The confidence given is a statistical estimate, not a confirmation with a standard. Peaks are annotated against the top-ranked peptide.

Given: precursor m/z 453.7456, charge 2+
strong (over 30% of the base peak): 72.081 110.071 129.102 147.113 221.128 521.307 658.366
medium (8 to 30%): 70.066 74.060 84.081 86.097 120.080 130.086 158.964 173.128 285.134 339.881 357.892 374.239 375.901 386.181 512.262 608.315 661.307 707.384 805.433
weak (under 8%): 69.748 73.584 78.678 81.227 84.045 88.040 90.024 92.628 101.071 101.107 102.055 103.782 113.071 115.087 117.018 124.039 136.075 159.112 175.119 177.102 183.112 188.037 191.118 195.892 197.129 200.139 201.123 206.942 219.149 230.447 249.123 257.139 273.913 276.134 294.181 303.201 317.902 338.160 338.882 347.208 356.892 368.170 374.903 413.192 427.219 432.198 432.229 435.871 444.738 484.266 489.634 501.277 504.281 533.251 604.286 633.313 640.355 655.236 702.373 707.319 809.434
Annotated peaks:
147.113	y1
303.201	y3
374.239	y4
521.307	y5
658.366	y6
805.433	y7
249.123	b2
386.181	b3
533.251	b4
604.286	b5
661.307	b6
129.102	y1-H2O
130.086	y1-NH3
504.281	y5-NH3
368.170	b3-H2O
74.060	a1
221.128	a2
633.313	a6
444.738	precursor-H2O^2+
257.139	FH-CO internal
276.134	FAG internal
285.134	FH internal
413.192	HFAG internal
432.198	FHF internal
72.081	imm V
84.081	imm K-NH3
101.107	imm K
110.071	imm H
120.080	imm F
Putative peptide: TFHFAGVK
Assignment confidence: firm
Modifications: none
Calculated mass: 905.4759 Da
Error: +0.8 ppm
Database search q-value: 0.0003
Protein: Multifunctional fusion protein (rpoA, A0A060HJ87)
Protein's organism: Nitrososphaera viennensis
Residues the ladder does not order: none

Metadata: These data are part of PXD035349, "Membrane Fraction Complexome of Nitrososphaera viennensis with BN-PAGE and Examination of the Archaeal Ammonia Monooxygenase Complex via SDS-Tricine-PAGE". In terms of species, the sample is from Nitrososphaera viennensis EN76. The sample: strain: EN76; material: membrane fraction; medium: freshwater medium with ammonium chloride and pyruvate; setting: continuous bioreactor culture; extract: n-dodecyl-beta-D-maltoside solubilised membrane proteins, gel bands. The proteins were cleaved with trypsin. The peptides were measured on Q Exactive HF. Note that fragments of known charge are reported as if singly charged.